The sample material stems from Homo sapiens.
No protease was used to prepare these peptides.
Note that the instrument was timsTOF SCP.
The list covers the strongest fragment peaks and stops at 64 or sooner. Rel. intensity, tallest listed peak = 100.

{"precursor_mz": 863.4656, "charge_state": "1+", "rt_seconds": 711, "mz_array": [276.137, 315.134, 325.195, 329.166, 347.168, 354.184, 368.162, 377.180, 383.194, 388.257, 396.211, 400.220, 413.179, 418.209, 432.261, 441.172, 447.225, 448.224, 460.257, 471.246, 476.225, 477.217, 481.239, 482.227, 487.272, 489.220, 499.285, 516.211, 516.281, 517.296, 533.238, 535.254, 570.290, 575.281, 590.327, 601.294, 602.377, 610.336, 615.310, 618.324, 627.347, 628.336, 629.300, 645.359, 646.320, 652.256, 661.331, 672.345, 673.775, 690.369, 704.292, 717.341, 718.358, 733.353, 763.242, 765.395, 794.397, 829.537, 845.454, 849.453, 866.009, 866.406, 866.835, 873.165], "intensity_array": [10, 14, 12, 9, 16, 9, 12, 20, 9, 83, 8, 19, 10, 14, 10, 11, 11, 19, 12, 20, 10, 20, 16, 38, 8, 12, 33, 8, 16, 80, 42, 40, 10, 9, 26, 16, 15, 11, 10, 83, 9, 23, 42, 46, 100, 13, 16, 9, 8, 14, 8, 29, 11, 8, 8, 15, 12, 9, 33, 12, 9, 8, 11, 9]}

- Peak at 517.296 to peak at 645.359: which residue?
  They sit 128.063 apart, and that matches glutamine (Q) (residue mass 128.059).

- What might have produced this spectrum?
  AFQEGIAK [99%]

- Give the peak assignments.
  388.257 y_4
517.296 y_5
645.359 y_6
347.168 b_3
476.225 b_4
533.238 b_5
646.320 b_6
717.341 b_7
499.285 y_5-H2O
627.347 y_6-H2O
628.336 y_6-NH3
516.211 b_5-NH3
629.300 b_6-NH3
448.224 a_4
618.324 a_6
845.454 precursor-H2O
276.137 internal FQ
315.134 internal QEG

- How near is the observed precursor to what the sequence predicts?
  The deviation from the calculated m/z of 863.4621 is +4.0 ppm.

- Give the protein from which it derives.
  Tyrosine-protein kinase BAZ1B (BAZ1B, Q9UIG0), residues 886 to 893.

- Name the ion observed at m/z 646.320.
  The ion observed at m/z 646.320 is b_6. It represents the first 6 residues (AFQEGI), charge 1+.

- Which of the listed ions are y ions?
  y4, y5 and y6.